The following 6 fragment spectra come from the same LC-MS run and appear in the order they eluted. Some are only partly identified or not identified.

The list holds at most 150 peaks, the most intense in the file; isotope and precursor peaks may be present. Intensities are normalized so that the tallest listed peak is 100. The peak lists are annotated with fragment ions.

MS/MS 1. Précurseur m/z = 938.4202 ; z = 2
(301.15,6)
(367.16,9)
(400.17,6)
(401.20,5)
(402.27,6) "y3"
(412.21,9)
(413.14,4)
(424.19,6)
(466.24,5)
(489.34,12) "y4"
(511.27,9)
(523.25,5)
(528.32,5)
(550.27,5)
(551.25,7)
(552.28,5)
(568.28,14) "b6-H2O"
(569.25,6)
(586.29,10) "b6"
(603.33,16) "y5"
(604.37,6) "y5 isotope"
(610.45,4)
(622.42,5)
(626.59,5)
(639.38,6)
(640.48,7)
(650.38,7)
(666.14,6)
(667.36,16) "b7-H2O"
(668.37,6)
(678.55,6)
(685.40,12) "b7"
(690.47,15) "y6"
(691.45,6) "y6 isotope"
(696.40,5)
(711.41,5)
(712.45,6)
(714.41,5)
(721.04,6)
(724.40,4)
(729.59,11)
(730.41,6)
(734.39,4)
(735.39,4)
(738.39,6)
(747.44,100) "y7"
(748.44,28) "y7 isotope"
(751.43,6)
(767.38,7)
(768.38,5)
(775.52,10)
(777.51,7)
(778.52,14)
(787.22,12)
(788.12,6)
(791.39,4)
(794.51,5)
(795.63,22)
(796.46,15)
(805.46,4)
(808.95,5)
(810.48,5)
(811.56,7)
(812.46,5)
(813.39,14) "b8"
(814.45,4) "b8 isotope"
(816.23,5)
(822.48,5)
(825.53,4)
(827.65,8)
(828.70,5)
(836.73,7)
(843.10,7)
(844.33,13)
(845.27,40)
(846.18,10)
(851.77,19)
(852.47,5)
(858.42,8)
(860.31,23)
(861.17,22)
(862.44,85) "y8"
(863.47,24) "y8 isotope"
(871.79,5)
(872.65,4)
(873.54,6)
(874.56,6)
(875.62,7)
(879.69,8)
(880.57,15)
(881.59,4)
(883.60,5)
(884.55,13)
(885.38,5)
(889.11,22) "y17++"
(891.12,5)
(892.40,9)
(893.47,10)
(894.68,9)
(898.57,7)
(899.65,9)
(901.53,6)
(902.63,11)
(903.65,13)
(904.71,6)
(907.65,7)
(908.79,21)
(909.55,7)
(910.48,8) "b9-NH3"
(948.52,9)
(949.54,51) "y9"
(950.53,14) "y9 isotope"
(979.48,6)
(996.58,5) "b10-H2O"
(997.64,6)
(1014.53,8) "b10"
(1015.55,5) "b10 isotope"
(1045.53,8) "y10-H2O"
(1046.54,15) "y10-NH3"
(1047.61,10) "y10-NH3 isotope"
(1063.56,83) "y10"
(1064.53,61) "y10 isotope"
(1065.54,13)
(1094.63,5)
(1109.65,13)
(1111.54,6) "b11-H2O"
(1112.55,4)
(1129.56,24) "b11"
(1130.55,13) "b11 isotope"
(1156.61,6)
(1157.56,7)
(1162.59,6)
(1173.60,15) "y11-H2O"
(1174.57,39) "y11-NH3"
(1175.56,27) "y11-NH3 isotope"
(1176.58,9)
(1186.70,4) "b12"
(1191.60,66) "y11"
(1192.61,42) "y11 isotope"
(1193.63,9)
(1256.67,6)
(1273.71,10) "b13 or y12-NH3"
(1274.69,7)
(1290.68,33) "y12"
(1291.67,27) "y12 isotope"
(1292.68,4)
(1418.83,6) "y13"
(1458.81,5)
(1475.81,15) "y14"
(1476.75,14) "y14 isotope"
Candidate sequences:
- VGEN[Deamidated]GQVQNSN[Deamidated]GSNSNLR | likely, 80%
- VGENGQ[Deamidated]VQNSN[Deamidated]GSNSNLR | unlikely, 10%
The doubt is over which residue is modified.
From protein: DUF1410 domain-containing protein (mhp446, Q600K9)

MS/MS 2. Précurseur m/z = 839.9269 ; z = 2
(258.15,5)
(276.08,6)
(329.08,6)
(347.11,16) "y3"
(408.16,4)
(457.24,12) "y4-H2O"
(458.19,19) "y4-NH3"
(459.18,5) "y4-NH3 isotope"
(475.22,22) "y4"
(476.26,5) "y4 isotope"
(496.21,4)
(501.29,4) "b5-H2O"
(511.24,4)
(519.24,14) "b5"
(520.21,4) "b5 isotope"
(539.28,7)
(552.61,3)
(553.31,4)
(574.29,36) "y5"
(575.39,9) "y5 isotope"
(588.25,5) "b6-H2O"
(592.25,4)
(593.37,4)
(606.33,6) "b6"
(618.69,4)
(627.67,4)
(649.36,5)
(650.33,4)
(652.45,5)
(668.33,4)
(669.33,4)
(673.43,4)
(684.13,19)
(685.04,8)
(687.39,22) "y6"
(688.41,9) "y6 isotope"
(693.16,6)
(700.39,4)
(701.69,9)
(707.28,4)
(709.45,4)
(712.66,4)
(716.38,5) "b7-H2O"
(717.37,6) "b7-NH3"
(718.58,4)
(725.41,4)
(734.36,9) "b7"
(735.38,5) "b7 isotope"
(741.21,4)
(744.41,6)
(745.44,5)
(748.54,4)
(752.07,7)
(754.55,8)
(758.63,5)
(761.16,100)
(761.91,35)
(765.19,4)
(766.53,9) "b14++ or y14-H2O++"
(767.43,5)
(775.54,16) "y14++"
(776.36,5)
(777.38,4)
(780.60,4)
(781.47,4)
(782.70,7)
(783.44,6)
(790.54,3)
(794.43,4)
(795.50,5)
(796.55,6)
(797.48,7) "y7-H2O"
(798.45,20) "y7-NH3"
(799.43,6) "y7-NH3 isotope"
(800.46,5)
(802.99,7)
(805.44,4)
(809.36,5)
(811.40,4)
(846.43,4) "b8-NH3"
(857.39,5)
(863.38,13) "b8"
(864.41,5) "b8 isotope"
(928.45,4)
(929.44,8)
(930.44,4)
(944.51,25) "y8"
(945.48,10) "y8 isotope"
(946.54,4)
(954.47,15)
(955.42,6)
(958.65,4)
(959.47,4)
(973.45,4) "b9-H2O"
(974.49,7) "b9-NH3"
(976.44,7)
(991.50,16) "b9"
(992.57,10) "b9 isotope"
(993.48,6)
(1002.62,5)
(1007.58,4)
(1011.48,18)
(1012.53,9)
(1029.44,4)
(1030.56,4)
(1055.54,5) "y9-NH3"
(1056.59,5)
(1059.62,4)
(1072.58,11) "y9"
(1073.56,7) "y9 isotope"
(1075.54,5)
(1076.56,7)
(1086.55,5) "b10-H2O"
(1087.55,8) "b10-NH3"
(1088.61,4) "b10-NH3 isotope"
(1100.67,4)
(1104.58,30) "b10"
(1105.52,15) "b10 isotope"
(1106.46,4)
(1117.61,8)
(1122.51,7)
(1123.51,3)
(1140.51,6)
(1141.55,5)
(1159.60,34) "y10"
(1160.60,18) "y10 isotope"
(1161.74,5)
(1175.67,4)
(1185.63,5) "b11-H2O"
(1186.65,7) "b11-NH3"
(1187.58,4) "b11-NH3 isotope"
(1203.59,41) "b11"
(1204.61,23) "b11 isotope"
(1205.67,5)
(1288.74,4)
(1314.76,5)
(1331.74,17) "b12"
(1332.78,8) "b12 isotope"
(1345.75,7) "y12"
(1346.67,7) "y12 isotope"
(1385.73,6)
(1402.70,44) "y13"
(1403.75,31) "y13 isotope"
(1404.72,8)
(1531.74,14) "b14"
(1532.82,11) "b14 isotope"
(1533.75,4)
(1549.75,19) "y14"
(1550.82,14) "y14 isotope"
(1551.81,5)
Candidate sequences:
- KFGGESQEQIVQAEK at M+1 | confident, 99%
Explained intensity: 55%
From protein: DUF1410 domain-containing protein (mhp446, Q600K9)
Order not shown by the fragments: G4-E5, A13-E14

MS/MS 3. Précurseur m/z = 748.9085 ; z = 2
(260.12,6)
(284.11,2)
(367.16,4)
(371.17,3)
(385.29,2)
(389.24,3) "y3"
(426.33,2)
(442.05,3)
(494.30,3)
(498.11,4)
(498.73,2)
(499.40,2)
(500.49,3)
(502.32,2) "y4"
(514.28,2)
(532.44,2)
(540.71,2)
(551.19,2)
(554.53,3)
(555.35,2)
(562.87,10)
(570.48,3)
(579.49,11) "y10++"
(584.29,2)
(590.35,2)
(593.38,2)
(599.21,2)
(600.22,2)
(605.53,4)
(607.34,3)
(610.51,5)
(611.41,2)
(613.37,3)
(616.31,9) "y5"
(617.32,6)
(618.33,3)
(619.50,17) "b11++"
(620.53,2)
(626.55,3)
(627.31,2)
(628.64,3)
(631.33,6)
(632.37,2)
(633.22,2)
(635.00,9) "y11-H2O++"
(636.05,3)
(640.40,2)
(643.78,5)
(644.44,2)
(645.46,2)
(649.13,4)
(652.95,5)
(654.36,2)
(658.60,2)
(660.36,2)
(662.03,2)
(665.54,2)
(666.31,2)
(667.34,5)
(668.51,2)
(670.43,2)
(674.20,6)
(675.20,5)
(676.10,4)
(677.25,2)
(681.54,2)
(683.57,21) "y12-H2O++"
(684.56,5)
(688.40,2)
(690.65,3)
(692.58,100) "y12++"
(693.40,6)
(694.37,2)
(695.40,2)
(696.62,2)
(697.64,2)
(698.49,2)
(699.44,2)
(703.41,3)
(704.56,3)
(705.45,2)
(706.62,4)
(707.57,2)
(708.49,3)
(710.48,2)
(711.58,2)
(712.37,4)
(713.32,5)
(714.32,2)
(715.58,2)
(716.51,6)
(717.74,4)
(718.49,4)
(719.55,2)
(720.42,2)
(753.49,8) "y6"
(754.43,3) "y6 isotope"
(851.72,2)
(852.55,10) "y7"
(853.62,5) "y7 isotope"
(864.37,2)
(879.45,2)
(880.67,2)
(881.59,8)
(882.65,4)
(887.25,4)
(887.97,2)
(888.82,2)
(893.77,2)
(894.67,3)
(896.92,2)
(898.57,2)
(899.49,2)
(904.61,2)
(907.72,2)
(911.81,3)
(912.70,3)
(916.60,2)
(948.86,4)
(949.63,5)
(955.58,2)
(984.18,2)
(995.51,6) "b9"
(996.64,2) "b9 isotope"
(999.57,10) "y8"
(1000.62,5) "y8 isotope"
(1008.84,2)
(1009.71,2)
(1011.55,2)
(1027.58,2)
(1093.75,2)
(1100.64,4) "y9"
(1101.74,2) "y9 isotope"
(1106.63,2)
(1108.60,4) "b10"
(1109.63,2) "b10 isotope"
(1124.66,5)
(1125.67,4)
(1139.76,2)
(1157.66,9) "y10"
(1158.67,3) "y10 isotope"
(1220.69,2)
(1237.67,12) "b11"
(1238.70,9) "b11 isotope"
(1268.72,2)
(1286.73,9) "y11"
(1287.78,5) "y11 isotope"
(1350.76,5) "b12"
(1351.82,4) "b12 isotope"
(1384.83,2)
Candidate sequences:
- IPEGTFVHNIELK | confident, 99%
Explained intensity: 45%
From protein: Large ribosomal subunit protein uL2 (rplB, Q601L2)
Order not shown by the fragments: none

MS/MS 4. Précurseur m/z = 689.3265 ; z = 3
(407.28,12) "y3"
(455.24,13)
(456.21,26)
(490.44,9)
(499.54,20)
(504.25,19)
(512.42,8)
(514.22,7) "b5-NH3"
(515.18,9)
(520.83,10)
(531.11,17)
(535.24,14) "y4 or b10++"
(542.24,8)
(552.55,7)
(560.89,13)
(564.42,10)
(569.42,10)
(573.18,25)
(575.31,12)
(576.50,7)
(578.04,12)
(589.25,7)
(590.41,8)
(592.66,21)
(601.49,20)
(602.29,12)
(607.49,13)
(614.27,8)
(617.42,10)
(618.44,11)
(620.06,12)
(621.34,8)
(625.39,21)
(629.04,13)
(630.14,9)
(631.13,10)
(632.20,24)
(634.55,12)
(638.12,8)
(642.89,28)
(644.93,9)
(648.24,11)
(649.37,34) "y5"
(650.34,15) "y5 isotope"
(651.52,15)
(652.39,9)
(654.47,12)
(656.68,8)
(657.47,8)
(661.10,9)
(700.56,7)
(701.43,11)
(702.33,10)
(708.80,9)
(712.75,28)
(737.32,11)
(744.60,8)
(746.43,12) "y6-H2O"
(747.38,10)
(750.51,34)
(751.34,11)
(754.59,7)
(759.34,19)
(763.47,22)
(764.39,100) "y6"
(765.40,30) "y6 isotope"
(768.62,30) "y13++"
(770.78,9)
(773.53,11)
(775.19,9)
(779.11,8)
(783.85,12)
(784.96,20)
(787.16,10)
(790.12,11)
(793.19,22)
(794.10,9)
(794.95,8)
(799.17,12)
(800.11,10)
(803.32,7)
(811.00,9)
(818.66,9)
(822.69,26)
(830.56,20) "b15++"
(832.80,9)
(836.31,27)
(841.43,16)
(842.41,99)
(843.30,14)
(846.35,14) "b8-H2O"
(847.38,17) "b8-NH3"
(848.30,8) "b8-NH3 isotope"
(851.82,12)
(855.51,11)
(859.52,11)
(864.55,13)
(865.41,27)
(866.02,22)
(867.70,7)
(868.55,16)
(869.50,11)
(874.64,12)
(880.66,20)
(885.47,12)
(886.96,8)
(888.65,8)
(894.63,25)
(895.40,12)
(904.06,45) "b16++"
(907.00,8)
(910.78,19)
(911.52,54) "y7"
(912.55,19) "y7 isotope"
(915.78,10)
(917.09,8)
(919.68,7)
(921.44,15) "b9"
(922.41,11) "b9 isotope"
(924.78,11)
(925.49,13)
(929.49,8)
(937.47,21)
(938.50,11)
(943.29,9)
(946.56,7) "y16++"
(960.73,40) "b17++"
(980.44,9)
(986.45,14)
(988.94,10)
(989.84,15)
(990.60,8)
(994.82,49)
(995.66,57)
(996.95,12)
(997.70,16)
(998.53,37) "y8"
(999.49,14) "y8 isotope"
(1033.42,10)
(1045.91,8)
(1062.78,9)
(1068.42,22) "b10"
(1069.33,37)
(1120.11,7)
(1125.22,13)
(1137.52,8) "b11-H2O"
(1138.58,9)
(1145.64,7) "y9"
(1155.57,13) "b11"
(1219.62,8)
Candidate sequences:
- SSNNQGIYGFSFN[Deamidated]NQFLK | possible, 60%
- SSNNQGIYGFSFNN[Deamidated]QFLK | unlikely, 35%
The doubt is over which residue is modified.
From protein: P146 adhesin like-protein, p97 paralog (p146, Q5ZZM3)

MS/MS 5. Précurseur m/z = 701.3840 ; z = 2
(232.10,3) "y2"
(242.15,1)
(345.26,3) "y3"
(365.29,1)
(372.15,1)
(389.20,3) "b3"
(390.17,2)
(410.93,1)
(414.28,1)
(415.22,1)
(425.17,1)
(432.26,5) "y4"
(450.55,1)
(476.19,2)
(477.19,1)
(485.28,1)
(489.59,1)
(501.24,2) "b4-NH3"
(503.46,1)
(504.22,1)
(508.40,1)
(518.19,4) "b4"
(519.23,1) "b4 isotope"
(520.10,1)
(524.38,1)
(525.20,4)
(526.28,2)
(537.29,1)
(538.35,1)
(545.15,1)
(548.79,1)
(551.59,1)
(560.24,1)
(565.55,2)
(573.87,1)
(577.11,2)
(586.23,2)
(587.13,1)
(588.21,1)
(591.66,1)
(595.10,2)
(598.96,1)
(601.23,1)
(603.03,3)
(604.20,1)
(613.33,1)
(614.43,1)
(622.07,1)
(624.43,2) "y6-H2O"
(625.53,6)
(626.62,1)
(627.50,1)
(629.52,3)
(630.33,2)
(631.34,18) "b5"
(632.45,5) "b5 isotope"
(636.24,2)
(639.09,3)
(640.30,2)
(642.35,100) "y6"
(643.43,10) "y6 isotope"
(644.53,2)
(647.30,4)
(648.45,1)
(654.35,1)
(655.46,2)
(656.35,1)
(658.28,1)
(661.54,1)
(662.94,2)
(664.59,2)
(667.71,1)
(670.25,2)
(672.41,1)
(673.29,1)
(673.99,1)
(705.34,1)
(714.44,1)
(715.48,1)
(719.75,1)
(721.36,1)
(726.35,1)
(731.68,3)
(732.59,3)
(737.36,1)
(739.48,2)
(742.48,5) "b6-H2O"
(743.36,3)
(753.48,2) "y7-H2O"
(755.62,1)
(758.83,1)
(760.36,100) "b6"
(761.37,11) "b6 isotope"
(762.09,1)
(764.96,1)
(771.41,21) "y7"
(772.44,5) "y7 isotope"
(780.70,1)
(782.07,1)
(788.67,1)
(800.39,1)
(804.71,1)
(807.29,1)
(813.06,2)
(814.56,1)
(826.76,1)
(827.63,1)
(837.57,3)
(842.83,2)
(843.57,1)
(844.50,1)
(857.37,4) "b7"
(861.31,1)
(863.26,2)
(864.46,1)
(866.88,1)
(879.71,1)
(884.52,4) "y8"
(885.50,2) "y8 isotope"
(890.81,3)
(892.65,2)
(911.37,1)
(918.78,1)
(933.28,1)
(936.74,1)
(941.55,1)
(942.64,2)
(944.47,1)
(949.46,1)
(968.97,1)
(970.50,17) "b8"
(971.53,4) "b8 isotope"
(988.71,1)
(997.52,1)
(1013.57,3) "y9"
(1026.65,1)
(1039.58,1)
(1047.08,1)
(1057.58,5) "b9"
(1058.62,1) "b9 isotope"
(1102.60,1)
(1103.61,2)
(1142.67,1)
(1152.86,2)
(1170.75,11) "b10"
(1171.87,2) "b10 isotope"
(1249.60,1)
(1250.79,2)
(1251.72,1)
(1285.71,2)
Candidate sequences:
- IQFELEPISLNV | confident, 99%
Explained intensity: 67%
From protein: Uncharacterized protein (mhp385, Q600R9)
Order not shown by the fragments: I1-F3, N11-V12

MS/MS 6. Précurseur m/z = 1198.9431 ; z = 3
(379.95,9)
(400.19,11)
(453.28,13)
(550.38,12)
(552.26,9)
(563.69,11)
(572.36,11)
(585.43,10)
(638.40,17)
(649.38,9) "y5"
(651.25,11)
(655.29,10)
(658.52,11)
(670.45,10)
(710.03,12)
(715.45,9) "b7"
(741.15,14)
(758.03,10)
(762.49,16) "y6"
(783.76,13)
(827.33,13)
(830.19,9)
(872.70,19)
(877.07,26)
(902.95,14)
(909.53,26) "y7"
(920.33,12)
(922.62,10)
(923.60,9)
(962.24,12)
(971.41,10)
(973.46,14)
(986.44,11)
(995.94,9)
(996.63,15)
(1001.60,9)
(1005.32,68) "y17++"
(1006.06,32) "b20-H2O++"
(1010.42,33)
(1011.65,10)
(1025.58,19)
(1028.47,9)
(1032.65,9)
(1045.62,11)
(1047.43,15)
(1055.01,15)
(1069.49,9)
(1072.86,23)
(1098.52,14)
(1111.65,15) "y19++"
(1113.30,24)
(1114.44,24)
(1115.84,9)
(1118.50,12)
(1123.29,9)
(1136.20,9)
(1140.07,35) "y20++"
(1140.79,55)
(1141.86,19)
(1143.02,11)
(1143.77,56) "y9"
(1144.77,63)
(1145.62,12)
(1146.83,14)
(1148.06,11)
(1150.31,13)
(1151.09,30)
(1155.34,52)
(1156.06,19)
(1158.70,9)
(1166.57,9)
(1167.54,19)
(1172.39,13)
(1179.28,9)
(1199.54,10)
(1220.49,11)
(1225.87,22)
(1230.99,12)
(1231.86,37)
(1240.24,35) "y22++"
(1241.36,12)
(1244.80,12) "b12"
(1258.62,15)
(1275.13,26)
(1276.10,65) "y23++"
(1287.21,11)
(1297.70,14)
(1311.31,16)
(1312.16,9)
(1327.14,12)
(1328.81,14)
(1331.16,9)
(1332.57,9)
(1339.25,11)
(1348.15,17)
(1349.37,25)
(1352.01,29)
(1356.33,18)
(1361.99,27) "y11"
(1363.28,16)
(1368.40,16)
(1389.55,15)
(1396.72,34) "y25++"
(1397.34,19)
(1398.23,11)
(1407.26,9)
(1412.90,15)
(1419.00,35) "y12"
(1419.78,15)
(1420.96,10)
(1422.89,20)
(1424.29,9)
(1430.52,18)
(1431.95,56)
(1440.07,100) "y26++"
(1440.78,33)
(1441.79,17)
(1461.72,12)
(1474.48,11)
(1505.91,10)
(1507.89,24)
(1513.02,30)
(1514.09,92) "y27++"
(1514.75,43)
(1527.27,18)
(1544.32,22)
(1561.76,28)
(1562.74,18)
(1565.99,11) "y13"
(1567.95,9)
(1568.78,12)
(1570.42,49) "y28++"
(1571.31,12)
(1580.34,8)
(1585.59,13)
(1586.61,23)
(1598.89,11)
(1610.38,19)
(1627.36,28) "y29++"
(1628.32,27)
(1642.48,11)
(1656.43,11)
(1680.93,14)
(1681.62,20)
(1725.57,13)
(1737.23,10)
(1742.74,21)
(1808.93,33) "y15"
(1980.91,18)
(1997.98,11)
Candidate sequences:
- IGGINLFSNQAQ[Deamidated]AGNVSLENFGSMPHFLIQNFK at M+1 | possible, 45%
- IGGINLFSN[Deamidated]QAQAGNVSLENFGSMPHFLIQNFK at M+1 | unlikely, 20%
- IGGINLFSNQAQAGNVSLEN[Deamidated]FGSMPHFLIQNFK at M+1 | unlikely, 15%
- IGGINLFSNQAQAGN[Deamidated]VSLENFGSMPHFLIQNFK at M+1 | unlikely, 5%
From protein: nicotinate phosphoribosyltransferase (mhp408, Q600P7)

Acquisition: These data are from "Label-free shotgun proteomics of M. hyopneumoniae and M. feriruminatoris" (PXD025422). Species in the dataset: Mesomycoplasma hyopneumoniae 232 and Mycoplasma feriruminatoris. Enzyme: trypsin. MS2 spectra: CID, acquired on LTQ Orbitrap Velos. Low-resolution MS/MS; allow 0.5 m/z on fragment masses.